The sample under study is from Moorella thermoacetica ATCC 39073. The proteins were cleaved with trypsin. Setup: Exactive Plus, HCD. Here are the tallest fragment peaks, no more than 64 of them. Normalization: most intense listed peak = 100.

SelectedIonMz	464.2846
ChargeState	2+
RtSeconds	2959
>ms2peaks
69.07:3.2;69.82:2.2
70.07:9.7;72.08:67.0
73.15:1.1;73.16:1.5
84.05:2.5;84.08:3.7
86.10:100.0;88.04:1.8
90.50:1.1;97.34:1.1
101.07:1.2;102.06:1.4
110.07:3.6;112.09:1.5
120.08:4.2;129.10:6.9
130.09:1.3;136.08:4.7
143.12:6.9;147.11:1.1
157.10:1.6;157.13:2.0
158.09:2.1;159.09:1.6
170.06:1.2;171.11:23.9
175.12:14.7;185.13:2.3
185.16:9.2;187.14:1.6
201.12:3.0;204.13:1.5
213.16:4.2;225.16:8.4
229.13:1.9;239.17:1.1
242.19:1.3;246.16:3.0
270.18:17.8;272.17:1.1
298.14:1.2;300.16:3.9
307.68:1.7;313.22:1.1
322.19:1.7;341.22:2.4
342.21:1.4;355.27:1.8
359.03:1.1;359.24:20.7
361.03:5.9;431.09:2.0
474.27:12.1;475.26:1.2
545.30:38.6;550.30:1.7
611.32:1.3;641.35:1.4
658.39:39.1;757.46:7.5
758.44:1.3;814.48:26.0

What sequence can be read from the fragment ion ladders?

From precursor m/z 464.2846 and charge 2+, the neutral mass comes to 926.555 Da.

y ladder, read from the C-terminal end, beginning with water plus a proton (19.018):
y1 175.12: +156.10 = R
y2 246.16: +71.04 = A
y3 359.24: +113.08 = L/I
y4 474.27: +115.03 = D
y5 545.30: +71.03 = A
y6 658.39: +113.09 = L/I
y7 757.46: +99.07 = V
y8 814.48: +57.02 = G
Delta mass, final y ion to intact peptide (MH+): 113.08 = L/I

The b ions, taken from the N-terminus, build up from a proton (1.007):
b2 171.11: +170.10 = a gap that fits A + V, or G + L/I (order open)
b3 270.18: +99.07 = V

Answer: the peptide is IGVLADIAR, with calculated mass 926.555 Da. The steps do not tell L from I, so the letters chosen there are not shown by the ladders.

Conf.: almost certain, 99%
Ions assigned: 72.08 [V immonium] | 86.10 [L/I immonium] | 88.04 [D immonium] | 112.09 [R-NH3 immonium] | 129.10 [int. GV-CO] | 143.12 [a2] | 157.10 [int. GV] | 157.13 [int. LA-CO] | 158.09 [y1-NH3] | 171.11 [b2] | 175.12 [y1] | 185.13 [int. LA] | 185.16 [int. VL-CO] | 213.16 [int. VL] | 229.13 [y2-NH3] | 242.19 [a3] | 246.16 [y2] | 270.18 [b3] | 300.16 [int. LAD] | 341.22 [int. GVLA] | 342.21 [y3-NH3] | 359.24 [y3] | 474.27 [y4] | 545.30 [y5] | 658.39 [y6] | 757.46 [y7] | 814.48 [y8]